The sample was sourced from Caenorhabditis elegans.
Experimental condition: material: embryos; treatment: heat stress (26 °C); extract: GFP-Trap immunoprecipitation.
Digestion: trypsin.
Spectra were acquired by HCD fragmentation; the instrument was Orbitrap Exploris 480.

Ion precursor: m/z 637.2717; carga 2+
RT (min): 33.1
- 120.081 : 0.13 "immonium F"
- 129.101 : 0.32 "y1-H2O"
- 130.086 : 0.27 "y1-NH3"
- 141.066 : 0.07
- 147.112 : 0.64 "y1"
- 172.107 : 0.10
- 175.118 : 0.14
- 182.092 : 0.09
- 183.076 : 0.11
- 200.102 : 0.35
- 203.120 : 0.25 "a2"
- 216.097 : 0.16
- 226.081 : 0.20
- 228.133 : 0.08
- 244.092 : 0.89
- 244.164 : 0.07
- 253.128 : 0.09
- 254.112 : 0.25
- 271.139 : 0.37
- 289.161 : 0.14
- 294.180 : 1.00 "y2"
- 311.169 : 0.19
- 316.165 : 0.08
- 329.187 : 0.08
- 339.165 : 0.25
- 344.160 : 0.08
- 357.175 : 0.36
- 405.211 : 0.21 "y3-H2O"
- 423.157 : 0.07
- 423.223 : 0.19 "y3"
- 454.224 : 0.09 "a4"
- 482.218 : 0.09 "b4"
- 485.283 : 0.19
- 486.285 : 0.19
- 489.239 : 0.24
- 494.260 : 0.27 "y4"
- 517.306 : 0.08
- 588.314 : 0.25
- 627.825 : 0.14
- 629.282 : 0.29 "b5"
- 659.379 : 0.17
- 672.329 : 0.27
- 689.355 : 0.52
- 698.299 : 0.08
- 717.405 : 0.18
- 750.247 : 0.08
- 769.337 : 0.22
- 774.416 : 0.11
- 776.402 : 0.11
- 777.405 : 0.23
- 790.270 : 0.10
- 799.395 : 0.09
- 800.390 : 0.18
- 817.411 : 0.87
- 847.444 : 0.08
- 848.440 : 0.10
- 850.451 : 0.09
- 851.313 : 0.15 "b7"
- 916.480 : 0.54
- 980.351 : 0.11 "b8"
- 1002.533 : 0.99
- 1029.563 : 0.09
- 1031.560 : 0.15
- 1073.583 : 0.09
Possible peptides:
1. MVNHFC[Trioxidation]AEFK (0.90)
Modified residues: trioxidation on C6 | Elemental formula: C55H80N14O17S2 | Bonds covered: 6 of 9 | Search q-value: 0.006 | Protein: Heat shock protein hsp-1 (hsp-1, P09446)